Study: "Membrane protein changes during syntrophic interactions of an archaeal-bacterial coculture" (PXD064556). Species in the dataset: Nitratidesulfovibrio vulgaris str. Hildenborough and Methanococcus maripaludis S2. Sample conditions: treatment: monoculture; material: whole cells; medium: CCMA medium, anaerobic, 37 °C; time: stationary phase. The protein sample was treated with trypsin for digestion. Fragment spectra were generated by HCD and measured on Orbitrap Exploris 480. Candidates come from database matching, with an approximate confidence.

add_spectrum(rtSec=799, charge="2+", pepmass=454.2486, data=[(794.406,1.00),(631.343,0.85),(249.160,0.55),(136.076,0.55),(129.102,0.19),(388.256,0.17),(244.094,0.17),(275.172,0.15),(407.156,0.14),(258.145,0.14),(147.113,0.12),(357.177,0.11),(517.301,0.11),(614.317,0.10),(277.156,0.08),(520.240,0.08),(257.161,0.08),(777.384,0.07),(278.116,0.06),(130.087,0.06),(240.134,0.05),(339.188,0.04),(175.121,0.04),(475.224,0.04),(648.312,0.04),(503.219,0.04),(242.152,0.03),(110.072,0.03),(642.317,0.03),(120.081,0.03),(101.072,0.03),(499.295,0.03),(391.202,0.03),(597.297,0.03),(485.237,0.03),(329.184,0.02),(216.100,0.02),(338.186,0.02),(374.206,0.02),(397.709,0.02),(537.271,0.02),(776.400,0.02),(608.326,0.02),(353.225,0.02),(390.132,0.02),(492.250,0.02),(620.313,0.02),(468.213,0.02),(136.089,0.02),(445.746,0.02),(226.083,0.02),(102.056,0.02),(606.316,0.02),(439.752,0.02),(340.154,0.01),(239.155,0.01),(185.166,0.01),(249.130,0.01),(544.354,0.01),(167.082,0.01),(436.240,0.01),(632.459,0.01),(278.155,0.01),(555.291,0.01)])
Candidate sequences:
* IYNELQK, 99%
Mods: none | Theoretical neutral mass: 906.4811 Da | Matched intensity: 88% | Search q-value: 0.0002 | Protein match: UDP-N-acetylglucosamine 3-dehydrogenase (MMP0352, Q6M0B9) | Position in protein: 19-25 | Precursor neutral mass: 906.483 Da | Order not shown by the fragments: none
Ion assignments: Imm-Q = 101.072; Imm-E = 102.056; y1-H2O = 129.102; y1-NH3 = 130.087; Imm-Y = 136.076; y1 = 147.113; internal NE-CO = 216.100; internal NE-H2O = 226.083; internal LQ = 242.152; internal NE = 244.094; a2 = 249.160; y2-H2O = 257.161; y2-NH3 = 258.145; y2 = 275.172; b2 = 277.156; internal YN = 278.116; internal NEL = 357.177; y3 = 388.256; b3 = 391.202; y6^2 = 397.709; internal YNE = 407.156; internal NELQ = 485.237; a4 = 492.250; y4-H2O = 499.295; b4-NH3 = 503.219; y4 = 517.301; b4 = 520.240; y5-NH3 = 614.317; y5 = 631.343; y6-H2O = 776.400; y6-NH3 = 777.384; y6 = 794.406